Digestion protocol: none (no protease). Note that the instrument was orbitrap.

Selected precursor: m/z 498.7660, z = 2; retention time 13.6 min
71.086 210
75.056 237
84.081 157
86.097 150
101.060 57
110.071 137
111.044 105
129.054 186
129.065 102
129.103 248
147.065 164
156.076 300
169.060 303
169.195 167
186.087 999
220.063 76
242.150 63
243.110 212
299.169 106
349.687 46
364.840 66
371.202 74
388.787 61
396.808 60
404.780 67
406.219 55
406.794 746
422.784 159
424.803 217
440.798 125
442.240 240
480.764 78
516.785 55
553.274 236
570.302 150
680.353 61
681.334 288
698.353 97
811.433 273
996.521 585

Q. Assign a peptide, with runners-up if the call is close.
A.
- GQIQQAKSH, confident

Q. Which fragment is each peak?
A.
84.081,imm K-NH3
86.097,imm L/I
110.071,imm H
156.076,y1+
169.060,b2-NH3+
186.087,b2+
242.150,int. QI
243.110,y2+
299.169,b3+
349.687,y6++
371.202,y3+
406.219,y7++
442.240,y4+
553.274,y5-NH3+
570.302,y5+
680.353,y6-H2O+
681.334,y6-NH3+
698.353,y6+
811.433,y7+
996.521,p+

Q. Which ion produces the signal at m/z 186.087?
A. What appears at m/z 186.087 is b2+, namely the first 2 residues (GQ), charge 1+.

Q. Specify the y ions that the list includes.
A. y1, y2, y3, y4, y5, y6 and y7.